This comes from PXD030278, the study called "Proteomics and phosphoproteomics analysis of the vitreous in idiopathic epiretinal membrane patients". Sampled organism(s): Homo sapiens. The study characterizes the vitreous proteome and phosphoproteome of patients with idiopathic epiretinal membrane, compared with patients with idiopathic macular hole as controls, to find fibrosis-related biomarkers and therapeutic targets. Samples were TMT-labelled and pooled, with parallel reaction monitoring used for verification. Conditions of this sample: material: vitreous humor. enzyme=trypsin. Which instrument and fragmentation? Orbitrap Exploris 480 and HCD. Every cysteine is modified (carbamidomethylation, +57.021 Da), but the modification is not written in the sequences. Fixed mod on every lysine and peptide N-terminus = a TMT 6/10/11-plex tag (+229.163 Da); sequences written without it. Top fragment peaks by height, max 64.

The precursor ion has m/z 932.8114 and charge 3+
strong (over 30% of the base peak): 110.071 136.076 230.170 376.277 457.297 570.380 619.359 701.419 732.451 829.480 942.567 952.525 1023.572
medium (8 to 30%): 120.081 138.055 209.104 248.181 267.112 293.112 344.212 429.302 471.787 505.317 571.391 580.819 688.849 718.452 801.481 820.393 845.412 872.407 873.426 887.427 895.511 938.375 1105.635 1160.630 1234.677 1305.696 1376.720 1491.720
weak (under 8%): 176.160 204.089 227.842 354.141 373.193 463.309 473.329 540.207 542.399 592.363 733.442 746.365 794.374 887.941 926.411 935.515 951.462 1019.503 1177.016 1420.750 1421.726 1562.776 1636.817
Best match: NILMQLYEAN(+0.98)SEHAGYLNEK
Estimated confidence: confident, 99%
Lower-ranked matches: none
Chemical formula: C118[13C]8H196N28[15N]2O39S
Error: -2.9 ppm
Explained intensity: 82%
Protein: SPARC-like protein 1 (SPARCL1, Q14515)
Precursor neutral mass: 2795.412 Da
Peak identities: 110.071 is Imm-H, 230.170 is whole tag, 952.525 is y6, 829.480 is b5, 1023.572 is y7, 570.380 is b3, 942.567 is b6, 376.277 is y1, 701.419 is b4, 619.359 is y3, 732.451 is y4, 136.076 is Imm-Y, 457.297 is b2, 344.212 is b1, 1234.677 is b8, 505.317 is y2, 1105.635 is b7, 580.819 is y8++, 895.511 is y5, 429.302 is a2, 209.104 is int(HA), 801.481 is a5, 1305.696 is b9, 887.427 is b13++, 293.112 is int(YE), 1160.630 is y8, 688.849 is y10++, 1491.720 is y11, 1376.720 is y10, 1636.817 is b12, 935.515 is y6-NH3, 1562.776 is y12, 951.462 is b15++, 1420.750 is b10, 746.365 is y11++, 354.141 is int(SEH), 373.193 is int(LMQ)